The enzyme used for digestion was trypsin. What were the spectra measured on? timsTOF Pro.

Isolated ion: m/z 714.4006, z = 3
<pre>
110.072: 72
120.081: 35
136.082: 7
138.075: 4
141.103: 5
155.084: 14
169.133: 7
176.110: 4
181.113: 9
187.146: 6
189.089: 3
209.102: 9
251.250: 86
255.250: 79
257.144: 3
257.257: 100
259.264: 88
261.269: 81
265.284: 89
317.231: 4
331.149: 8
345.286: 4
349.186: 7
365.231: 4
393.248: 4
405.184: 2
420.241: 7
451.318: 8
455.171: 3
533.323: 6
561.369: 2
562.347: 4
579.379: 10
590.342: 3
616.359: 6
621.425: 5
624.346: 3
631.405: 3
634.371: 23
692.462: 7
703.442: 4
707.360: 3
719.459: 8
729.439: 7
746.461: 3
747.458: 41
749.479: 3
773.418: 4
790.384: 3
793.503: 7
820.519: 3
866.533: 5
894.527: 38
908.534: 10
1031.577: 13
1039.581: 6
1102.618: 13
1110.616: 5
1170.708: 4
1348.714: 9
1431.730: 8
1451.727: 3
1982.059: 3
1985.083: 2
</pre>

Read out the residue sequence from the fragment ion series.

Precursor: m/z 714.4006; charge: 3+; neutral mass: 2140.180 Da.

y fragments, read from the C-terminus, starting with one water and one proton (19.018):
y1 451.318: +432.300 = K(+304.21)
y2 579.379: +128.061 = Q
y3 692.462: +113.083 = L/I
y4 793.503: +101.041 = T
y5 908.534: +115.031 = D
y6 1039.581: +131.047 = M
y7 1110.616: +71.035 = A
From the final y ion to the whole peptide (MH+): 1030.57 = a stretch of undetermined residues

b-ion series, N-terminus onward, starting at 1.007 (a proton):
b1 420.241: +419.234 = D with the terminal +304.21
b2 533.323: +113.082 = L/I
b3 634.371: +101.048 = T
b4 747.458: +113.087 = L/I
b5 894.527: +147.069 = F
b6 1031.577: +137.050 = H
b7 1102.618: +71.041 = A

The peptide [TMTpro]-DITLFHAMDTLQK[TMTpro] is the match, with a theoretical mass of 2140.185 Da. The steps do not tell L from I, so the letters chosen there are not shown by the ladders.

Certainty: very strong, 99%
Assigned peaks:
110.072: imm H
120.081: imm F
420.241: b_1+
451.318: y_1+
455.171: HAMD internal
533.323: b_2+
561.369: y_2-H2O+
562.347: y_2-NH3+
579.379: y_2+
616.359: b_3-H2O+
624.346: y_8++
634.371: b_3+
692.462: y_3+
719.459: a_4+
729.439: b_4-H2O+
747.458: b_4+
793.503: y_4+
866.533: a_5+
894.527: b_5+
908.534: y_5+
1031.577: b_6+
1039.581: y_6+
1102.618: b_7+
1110.616: y_7+
1431.730: b_10-H2O+